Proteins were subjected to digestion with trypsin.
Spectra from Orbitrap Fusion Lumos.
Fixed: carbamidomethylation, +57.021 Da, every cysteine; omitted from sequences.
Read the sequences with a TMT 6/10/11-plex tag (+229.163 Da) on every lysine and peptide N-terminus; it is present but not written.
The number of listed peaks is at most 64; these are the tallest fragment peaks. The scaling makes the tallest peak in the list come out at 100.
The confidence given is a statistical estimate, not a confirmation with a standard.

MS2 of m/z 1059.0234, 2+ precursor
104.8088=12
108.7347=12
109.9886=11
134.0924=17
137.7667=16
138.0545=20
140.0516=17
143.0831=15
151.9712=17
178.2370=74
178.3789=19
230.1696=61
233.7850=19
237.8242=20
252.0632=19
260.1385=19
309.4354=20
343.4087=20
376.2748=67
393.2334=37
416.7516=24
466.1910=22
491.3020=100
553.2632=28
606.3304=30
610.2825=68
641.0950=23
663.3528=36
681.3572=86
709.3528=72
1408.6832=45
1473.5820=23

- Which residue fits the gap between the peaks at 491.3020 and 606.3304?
  That is a gap of 115.0284, so it matches asparagine (N) with deamidation (residue mass 115.0269).

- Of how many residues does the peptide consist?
  The peptide is 14 residues long.

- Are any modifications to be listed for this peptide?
  Yes. Modification list: deamidation on N12.

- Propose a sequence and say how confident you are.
  YCGVPGEYWLGN[+0.9840]DK - 99%

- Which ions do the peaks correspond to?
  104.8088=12 none
108.7347=12 none
109.9886=11 none
134.0924=17 none
137.7667=16 none
138.0545=20 none
140.0516=17 none
143.0831=15 none
151.9712=17 none
178.2370=74 none
178.3789=19 none
230.1696=61 tag ion
233.7850=19 none
237.8242=20 none
252.0632=19 none
260.1385=19 none
309.4354=20 none
343.4087=20 none
376.2748=67 y1
393.2334=37 b1
416.7516=24 none
466.1910=22 none
491.3020=100 y2
553.2632=28 b2
606.3304=30 y3
610.2825=68 b3
641.0950=23 none
663.3528=36 y4
681.3572=86 a4
709.3528=72 b4
1408.6832=45 y10
1473.5820=23 none

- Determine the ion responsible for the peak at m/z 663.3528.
  That's y4 at m/z 663.3528, in other words the last 4 residues (GNDK), charge 1+.